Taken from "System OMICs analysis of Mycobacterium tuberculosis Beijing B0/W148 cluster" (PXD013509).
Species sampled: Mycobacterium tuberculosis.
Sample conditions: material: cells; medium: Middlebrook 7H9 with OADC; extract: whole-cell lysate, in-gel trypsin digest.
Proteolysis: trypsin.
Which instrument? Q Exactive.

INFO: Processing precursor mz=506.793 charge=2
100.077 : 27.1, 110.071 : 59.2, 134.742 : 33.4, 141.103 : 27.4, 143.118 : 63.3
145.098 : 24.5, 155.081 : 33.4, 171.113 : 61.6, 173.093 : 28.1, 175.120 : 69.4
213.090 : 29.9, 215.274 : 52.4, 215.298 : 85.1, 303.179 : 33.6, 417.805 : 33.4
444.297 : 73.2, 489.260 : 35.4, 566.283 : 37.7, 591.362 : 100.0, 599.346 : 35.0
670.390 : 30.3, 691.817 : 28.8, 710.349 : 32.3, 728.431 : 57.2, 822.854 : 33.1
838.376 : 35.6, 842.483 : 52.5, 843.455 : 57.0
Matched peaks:
  175.120 y1 +R
  599.346 y5
  670.390 y6 +A
  842.483 y8 +AT
  171.113 b2 +VA
  143.118 a2
Candidate: VAATAPDLVR
Certainty: 0.90
Modifications: none
Chemical formula: C44H77N13O14
Monoisotopic mass: 1011.5713 Da
Intensity explained: 25%
Bond coverage: 4 of 9
Order taken from the database: V1-A2, A3-T4, P6-V9